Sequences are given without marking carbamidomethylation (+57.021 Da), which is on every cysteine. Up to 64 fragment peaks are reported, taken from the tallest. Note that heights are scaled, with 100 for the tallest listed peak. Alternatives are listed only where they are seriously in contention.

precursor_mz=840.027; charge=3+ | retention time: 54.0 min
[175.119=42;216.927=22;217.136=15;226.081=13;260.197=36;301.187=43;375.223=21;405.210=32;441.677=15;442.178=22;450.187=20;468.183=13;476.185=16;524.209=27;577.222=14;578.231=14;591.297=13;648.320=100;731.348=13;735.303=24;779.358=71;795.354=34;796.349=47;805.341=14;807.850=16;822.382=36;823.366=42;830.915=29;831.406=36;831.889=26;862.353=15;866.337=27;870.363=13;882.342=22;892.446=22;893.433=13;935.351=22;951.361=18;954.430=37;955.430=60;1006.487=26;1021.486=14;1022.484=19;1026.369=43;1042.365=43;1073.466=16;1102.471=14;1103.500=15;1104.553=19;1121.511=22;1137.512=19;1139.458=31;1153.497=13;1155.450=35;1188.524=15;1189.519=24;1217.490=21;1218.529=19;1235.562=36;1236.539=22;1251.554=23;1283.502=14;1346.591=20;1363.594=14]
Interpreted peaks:
m/z 648.320: y6
m/z 779.358: y7
m/z 1042.365: b9
m/z 260.197: y2
m/z 1235.562: y11
m/z 1155.450: b10
m/z 524.209: b5
m/z 1006.487: y9
m/z 735.303: b7
m/z 892.446: y8
m/z 882.342: b8
m/z 1121.511: y10
m/z 375.223: y3
m/z 1346.591: y12-NH3
m/z 1218.529: y11-NH3
m/z 441.677: b8²⁺
m/z 1103.500: y10-H2O
m/z 578.231: b10²⁺
m/z 1283.502: b11
m/z 870.363: b15²⁺
m/z 591.297: y5
Candidate: [+26.0157]-DGTSHPNM[+15.9949]CLQNDNLMGSEDLK
Posterior probability: 0.30
Other candidates: another sequence or form, probability 0.70
Precursor neutral mass: 2517.059 Da

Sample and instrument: This one is from Mus musculus. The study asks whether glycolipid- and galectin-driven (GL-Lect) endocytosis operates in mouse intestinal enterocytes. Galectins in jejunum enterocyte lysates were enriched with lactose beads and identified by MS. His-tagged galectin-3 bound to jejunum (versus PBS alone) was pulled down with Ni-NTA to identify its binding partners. Sample details: strain: C57BL/6; material: jejunum enterocytes. The sample was digested using trypsin. The fragments were produced by HCD.